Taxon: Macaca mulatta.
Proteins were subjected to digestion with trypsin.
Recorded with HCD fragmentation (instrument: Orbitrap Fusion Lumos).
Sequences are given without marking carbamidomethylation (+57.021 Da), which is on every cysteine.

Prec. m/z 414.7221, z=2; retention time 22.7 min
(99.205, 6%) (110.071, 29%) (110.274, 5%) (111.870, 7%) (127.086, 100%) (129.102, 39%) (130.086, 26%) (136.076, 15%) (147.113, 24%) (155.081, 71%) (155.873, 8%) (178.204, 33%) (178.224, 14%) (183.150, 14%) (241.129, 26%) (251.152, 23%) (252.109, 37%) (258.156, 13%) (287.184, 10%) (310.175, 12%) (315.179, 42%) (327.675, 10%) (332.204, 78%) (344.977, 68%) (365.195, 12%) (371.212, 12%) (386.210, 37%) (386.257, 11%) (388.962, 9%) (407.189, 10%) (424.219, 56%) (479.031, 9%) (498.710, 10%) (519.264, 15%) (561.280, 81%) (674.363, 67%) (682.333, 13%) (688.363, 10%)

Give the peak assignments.
y1 +K at 147.113; y2 +Y at 310.175; y3 +N at 424.219; y4 +H at 561.280; y5 +L at 674.363; y6 2+ +P at 386.210; b2 +GP at 155.081; b5 +LHN at 519.264; b6 +Y at 682.333; y1-H2O at 129.102; y1-NH3 at 130.086; y3-NH3 at 407.189; a2 at 127.086; int. LH at 251.152; int. HN at 252.109; int. LHN at 365.195; immonium H at 110.071; immonium Y at 136.076

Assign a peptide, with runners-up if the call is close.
{"GPLHNYK": "very high, 99%"}

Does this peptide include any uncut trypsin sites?
No, none.

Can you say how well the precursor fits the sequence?
The m/z calculates to 414.7218, so the error is +0.8 ppm.